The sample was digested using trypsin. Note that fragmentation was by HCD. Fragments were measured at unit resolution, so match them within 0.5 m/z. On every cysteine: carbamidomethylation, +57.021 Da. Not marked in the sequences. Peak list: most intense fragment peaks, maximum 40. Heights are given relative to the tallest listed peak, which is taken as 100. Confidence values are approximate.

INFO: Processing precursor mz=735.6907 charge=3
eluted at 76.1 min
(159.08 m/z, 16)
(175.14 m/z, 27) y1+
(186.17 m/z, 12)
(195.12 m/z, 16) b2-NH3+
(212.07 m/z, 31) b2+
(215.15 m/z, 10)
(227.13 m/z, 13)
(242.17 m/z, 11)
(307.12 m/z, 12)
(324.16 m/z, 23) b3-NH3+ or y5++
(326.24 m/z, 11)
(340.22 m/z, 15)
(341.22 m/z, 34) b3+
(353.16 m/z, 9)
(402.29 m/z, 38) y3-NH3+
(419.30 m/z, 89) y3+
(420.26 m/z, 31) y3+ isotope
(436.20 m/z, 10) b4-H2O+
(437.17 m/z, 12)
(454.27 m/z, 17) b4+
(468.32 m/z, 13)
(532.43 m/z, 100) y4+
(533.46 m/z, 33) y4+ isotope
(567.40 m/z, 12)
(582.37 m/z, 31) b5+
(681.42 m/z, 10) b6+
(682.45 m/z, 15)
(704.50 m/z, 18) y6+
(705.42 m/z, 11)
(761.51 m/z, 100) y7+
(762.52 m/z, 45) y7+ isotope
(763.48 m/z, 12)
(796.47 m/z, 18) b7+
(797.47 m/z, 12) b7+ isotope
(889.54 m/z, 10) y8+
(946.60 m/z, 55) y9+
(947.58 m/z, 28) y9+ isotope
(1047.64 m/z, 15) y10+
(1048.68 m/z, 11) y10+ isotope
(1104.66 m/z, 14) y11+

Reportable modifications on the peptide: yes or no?
No.

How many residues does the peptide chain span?
Length: 21 residues.

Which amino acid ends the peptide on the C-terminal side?
R = arginine.

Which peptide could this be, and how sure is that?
{"NPELQVDFGTGTGQGGDIPFR": "99%"}

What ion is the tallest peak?
m/z: 532.43 | Ion: y4+ | Description: the last 4 residues (IPFR), charge 1+

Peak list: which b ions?
b2, b3, b4, b5, b6 and b7.